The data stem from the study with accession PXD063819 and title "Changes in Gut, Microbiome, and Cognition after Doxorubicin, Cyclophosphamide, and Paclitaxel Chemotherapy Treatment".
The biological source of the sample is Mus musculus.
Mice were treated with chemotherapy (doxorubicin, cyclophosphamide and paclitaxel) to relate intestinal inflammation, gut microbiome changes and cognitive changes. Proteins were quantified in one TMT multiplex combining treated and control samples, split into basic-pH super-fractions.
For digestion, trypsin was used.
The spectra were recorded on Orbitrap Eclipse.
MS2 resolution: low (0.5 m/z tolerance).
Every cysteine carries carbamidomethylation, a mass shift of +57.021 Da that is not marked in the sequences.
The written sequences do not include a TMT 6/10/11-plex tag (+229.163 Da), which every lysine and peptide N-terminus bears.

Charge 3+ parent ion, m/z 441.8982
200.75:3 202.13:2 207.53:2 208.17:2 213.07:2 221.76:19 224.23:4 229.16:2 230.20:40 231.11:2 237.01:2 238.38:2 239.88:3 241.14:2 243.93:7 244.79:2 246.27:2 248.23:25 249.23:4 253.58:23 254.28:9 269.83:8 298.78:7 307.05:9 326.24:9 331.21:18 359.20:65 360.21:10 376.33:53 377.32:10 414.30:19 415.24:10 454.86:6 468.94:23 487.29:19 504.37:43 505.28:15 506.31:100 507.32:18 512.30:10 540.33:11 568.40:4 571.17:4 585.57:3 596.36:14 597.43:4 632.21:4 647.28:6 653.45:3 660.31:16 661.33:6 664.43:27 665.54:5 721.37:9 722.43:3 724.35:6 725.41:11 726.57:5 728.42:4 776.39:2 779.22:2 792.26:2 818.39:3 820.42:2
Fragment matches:
b1	359.20
b1 isotope	360.21
y1	376.33
y1 isotope	377.32
y2-NH3	487.29
y2	504.37
y2 isotope	505.28
b2	506.31
b2 isotope	507.32
b4	660.31
b4 isotope	661.33
y3	664.43
y3 isotope	665.54
y4	721.37
y4 isotope	722.43
y5	818.39
b5	820.42
Best match: EM(ox)PGCQK
Est. probability: 0.99
Elemental formula: C49[13C]8H96N12[15N]2O17S2 | Precursor mass error: -0.1 ppm | Precursor neutral mass: 1322.673 Da | Order not shown by the fragments: none